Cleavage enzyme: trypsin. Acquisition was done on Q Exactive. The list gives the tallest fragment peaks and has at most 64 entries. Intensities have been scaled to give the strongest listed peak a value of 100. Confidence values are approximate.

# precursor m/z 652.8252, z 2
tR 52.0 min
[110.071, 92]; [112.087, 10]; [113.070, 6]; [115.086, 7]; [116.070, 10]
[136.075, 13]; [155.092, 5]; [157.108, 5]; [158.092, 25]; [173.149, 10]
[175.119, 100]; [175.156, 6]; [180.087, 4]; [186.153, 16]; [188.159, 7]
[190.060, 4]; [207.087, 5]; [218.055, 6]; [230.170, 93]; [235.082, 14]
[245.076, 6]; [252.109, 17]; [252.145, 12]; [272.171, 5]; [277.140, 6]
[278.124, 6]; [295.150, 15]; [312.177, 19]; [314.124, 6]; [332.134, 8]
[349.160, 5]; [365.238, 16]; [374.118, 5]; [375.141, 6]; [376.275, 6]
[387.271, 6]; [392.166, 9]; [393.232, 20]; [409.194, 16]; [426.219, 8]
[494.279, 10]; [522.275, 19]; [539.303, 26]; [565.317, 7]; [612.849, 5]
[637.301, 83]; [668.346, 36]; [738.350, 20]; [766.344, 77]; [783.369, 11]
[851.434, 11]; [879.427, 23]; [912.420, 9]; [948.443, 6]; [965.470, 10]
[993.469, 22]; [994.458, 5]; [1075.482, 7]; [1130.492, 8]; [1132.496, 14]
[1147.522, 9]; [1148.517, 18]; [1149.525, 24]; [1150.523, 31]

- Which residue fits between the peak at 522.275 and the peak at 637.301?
  The step is 115.026; aspartate (D) has residue mass 115.027 and matches it.

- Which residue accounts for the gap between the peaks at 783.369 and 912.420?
  That is a gap of 129.051, so it matches glutamate (E) (residue mass 129.043).

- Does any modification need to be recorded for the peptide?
  Yes, it has a TMT 6/10/11-plex tag on the N-terminus.

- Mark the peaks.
  175.12: y1 +R
312.18: y2 +H
426.22: y3 +N
539.30: y4 +I
668.35: y5 +E
783.37: y6 +D
912.42: y7 +E
393.23: b1 +(+229.16)-Y
522.28: b2 +E
637.30: b3 +D
766.34: b4 +E
879.43: b5 +I
993.47: b6 +N
157.11: y1-H2O
158.09: y1-NH3
295.15: y2-NH3
409.19: y3-NH3
365.24: a1
494.28: a2
738.35: a4
851.43: a5
965.47: a6
245.08: int ED
252.11: int NH
374.12: int EDE
110.07: imm. H
112.09: imm. R-NH3
136.08: imm. Y
230.17: cleaved tag

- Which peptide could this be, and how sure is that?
  #1 (+229.16)-YEDEINHR (99%)

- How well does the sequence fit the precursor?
  We calculate m/z 652.8253, so the error is -0.1 ppm.

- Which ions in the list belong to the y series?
  y1, y2, y3, y4, y5, y6 and y7.

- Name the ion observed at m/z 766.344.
  The m/z 766.344 peak is b4, meaning the first 4 residues (YEDE), charge 1+.

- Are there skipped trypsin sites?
  No.